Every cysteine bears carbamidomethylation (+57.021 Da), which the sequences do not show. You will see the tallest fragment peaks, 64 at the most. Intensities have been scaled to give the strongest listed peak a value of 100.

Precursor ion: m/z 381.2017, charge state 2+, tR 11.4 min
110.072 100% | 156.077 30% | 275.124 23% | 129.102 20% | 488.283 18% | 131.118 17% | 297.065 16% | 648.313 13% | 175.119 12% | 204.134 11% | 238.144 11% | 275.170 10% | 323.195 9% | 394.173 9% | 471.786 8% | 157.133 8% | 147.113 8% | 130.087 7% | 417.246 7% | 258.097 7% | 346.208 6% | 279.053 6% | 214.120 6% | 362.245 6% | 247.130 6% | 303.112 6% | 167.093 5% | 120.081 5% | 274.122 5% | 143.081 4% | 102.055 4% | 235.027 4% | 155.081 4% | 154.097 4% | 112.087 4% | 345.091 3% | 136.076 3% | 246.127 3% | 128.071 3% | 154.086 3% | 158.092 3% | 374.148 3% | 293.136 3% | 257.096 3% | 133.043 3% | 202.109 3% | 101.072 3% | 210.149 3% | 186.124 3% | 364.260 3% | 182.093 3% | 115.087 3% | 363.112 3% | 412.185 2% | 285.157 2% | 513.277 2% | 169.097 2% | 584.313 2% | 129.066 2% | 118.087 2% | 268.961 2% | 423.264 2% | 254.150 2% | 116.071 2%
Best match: LCAAAAGK, firm
Mods: only the fixed ones
Monoisotopic mass: 760.3902 Da
Precursor mass error: -1.7 ppm
Bond coverage: 7 of 7
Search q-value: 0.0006
Stretches of unproven order: none
Peak annotations:
110.072 100% <none> | 156.077 30% <none> | 275.124 23% <none> | 129.102 20% <y1-H2O> | 488.283 18% <y6> | 131.118 17% <none> | 297.065 16% <none> | 648.313 13% <y7> | 175.119 12% <none> | 204.134 11% <y2> | 238.144 11% <none> | 275.170 10% <y3> | 323.195 9% <none> | 394.173 9% <none> | 471.786 8% <none> | 157.133 8% <none> | 147.113 8% <y1> | 130.087 7% <y1-NH3> | 417.246 7% <y5> | 258.097 7% <none> | 346.208 6% <y4> | 279.053 6% <none> | 214.120 6% <none> | 362.245 6% <none> | 247.130 6% <none> | 303.112 6% <none> | 167.093 5% <none> | 120.081 5% <none> | 274.122 5% <b2> | 143.081 4% <none> | 102.055 4% <none> | 235.027 4% <none> | 155.081 4% <none> | 154.097 4% <none> | 112.087 4% <none> | 345.091 3% <none> | 136.076 3% <none> | 246.127 3% <a2> | 128.071 3% <none> | 154.086 3% <none> | 158.092 3% <none> | 374.148 3% <none> | 293.136 3% <none> | 257.096 3% <none> | 133.043 3% <C(cam) immonium> | 202.109 3% <none> | 101.072 3% <none> | 210.149 3% <none> | 186.124 3% <y2-H2O> | 364.260 3% <none> | 182.093 3% <none> | 115.087 3% <none> | 363.112 3% <none> | 412.185 2% <none> | 285.157 2% <none> | 513.277 2% <none> | 169.097 2% <none> | 584.313 2% <none> | 129.066 2% <none> | 118.087 2% <none> | 268.961 2% <none> | 423.264 2% <none> | 254.150 2% <none> | 116.071 2% <none>

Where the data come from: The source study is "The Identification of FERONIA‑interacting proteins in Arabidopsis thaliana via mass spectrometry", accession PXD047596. Sample origin: Arabidopsis thaliana. The digesting enzyme was trypsin. Setup: Q Exactive HF-X, HCD.